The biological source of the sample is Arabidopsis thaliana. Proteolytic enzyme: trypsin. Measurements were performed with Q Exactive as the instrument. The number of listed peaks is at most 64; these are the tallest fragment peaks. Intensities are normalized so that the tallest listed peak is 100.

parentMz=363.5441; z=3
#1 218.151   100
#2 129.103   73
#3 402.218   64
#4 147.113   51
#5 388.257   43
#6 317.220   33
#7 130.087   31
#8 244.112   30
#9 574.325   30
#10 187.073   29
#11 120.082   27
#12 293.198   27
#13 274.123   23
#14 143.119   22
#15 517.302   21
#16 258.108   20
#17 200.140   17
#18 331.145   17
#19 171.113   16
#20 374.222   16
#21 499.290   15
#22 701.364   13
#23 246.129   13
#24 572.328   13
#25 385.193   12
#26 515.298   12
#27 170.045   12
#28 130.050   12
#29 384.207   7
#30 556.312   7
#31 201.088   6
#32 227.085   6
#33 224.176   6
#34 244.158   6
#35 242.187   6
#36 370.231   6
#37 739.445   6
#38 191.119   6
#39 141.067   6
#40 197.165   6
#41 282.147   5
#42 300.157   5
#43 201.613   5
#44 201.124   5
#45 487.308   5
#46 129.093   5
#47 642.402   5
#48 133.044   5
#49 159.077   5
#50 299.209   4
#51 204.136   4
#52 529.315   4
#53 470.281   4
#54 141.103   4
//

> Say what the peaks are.
147.113: y1 +K, 218.151: y2 +A, 317.220: y3 +V, 388.257: y4 +A, 517.302: y5 +E, 574.325: y6 +G, 242.187: b2 +KL, 402.218: b3 +C[Carbamidomethyl], 201.613: b3²⁺, 515.298: b4 +L, 572.328: b5 +G, 701.364: b6 +E, 129.103: y1-H2O, 130.087: y1-NH3, 200.140: y2-H2O, 201.124: y2-NH3, 299.209: y3-H2O, 499.290: y5-H2O, 556.312: y6-H2O, 224.176: b2-H2O, 384.207: b3-H2O, 385.193: b3-NH3, 374.222: a3, 487.308: a4, 143.119: int LG-CO, 159.077: int GE-CO, 171.113: int LG, 187.073: int GE, 201.088: int EA, 246.129: int LC[Carbamidomethyl]-CO, 258.108: int GEA, 274.123: int LC[Carbamidomethyl], 282.147: int LGE-H2O, 300.157: int LGE, 331.145: int C[Carbamidomethyl]LG, 133.044: Imm-C(cam)

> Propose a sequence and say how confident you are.
KLC[Carbamidomethyl]LGEAVAK
Est. probability: 99%
Competing matches: none close

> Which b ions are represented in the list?
b2, b3, b4, b5 and b6.

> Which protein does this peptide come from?
Glycine--tRNA ligase, mitochondrial 1 (At1g29880, O23627), residues 386 to 395 (other genes whose proteins hold it: 3).

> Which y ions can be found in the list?
y1, y2, y3, y4, y5 and y6.

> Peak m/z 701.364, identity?
Peak at m/z 701.364, assigned b6: the first 6 residues (KLCLGE), charge 1+.